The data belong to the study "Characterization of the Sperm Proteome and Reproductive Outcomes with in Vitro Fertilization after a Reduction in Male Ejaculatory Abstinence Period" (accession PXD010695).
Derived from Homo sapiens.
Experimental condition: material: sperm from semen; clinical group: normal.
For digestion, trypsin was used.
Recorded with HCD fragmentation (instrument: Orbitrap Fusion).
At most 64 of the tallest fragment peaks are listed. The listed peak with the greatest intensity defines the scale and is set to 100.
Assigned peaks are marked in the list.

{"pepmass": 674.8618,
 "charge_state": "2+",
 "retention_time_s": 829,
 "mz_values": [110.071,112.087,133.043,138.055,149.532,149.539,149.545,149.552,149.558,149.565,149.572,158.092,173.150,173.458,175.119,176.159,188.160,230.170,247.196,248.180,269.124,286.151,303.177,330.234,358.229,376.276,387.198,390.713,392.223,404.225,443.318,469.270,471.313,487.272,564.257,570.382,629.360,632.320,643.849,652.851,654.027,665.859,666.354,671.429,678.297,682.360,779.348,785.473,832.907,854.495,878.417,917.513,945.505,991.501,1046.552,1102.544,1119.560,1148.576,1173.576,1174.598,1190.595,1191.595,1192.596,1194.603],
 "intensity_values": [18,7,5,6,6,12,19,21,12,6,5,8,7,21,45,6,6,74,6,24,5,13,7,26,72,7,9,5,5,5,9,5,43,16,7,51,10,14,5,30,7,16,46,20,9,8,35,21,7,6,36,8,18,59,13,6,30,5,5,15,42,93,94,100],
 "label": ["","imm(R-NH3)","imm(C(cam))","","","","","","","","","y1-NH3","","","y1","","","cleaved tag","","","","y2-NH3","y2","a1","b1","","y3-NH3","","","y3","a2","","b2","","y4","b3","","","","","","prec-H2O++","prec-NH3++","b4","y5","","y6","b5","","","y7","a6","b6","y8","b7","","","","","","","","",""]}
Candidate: [TMT6plex]-QLVTNC[Carbamidomethyl]TQR
ID confidence: 99%
Alternatives: none
Modified residues: a TMT 6/10/11-plex tag on the N-terminus and carbamidomethylation on C6; Formula: C52[13C]4H98N17[15N]O18S; Calculated mass: 1347.7132 Da; Precursor mass error: -3.1 ppm; Organism: Homo sapiens; Neutral mass: 1347.709 Da; Stretches of unproven order: none